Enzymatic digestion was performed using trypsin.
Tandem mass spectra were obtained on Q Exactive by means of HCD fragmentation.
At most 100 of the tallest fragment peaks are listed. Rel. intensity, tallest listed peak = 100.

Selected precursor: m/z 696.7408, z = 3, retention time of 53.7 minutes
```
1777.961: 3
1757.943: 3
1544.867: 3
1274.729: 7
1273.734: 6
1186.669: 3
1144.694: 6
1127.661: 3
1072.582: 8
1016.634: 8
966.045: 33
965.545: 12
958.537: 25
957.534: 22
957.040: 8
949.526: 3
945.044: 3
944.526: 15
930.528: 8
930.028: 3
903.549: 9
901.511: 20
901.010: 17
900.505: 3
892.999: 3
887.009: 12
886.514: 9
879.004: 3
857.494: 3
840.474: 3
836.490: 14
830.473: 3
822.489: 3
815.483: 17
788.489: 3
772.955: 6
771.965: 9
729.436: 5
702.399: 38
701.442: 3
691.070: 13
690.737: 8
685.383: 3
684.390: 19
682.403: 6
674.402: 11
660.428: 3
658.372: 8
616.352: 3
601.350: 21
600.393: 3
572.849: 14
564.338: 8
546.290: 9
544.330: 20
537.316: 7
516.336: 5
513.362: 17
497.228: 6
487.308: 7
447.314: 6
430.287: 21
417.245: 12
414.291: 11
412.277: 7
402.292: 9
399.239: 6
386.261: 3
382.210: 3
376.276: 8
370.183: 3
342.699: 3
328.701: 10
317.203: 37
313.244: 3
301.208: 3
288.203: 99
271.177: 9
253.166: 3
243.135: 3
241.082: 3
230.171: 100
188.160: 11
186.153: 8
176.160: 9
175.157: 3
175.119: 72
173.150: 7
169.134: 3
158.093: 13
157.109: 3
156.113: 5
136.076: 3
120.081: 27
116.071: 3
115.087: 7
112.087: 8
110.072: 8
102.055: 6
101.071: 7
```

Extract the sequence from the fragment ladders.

Given a precursor m/z of 696.7408 and a charge of 3+, the neutral mass equals 2087.201 Da.

y series from the C-terminal end, starting value H2O + H+ (19.018):
y1 175.119: +156.101 = R
y2 288.203: +113.084 = L/I
y3 417.245: +129.042 = E
y4 546.290: +129.045 = E
y5 903.549: +357.259 = K(+229.16)
y6 1016.634: +113.085 = L/I
y7 1144.694: +128.060 = Q
y8 1273.734: +129.040 = E
Interval from the last y ion to the full peptide (MH+): 814.47 = an open gap

Reading from the N-terminal end, the b series starts at a proton (1.007):
b1 317.203: +316.196 = S with the terminal +229.16
b2 430.287: +113.084 = L/I
b3 544.330: +114.043 = N
b4 601.350: +57.020 = G
b5 702.399: +101.049 = T
b6 815.483: +113.084 = L/I
b7 944.526: +129.043 = E
b8 1072.582: +128.056 = Q

The peptide in the match is [TMT6plex]-SLNGTIEQLK[TMT6plex]EELR, at 2087.199 Da by calculation. The masses do not tell L from I, so that choice is not read from the ladders.

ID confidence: firm
Peak assignments:
- 101.071: immonium Q
- 102.055: immonium E
- 112.087: immonium R-NH3
- 157.109: y1-H2O
- 158.093: y1-NH3
- 175.119: y1
- 230.171: cleaved tag
- 243.135: int(IE)
- 271.177: y2-NH3
- 288.203: y2
- 317.203: b1
- 399.239: y3-H2O
- 402.292: a2
- 412.277: b2-H2O
- 417.245: y3
- 430.287: b2
- 487.308: int(K[TMT6plex]E)
- 516.336: a3
- 544.330: b3
- 546.290: y4
- 564.338: y7-NH3++
- 572.849: y7++
- 600.393: int(LK[TMT6plex]E)
- 601.350: b4
- 616.352: int(K[TMT6plex]EE)
- 674.402: a5
- 684.390: b5-H2O
- 690.737: precursor-H2O+++
- 691.070: precursor-NH3+++
- 702.399: b5
- 729.436: int(LK[TMT6plex]EE)
- 771.965: b10++
- 815.483: b6
- 836.490: b11++
- 886.514: y13++
- 887.009: y13++ 13C
- 901.010: b12++
- 901.511: b12++ 13C
- 903.549: y5
- 944.526: b7
- 1016.634: y6
- 1072.582: b8
- 1127.661: y7-NH3
- 1144.694: y7
- 1273.734: y8
- 1274.729: y8 13C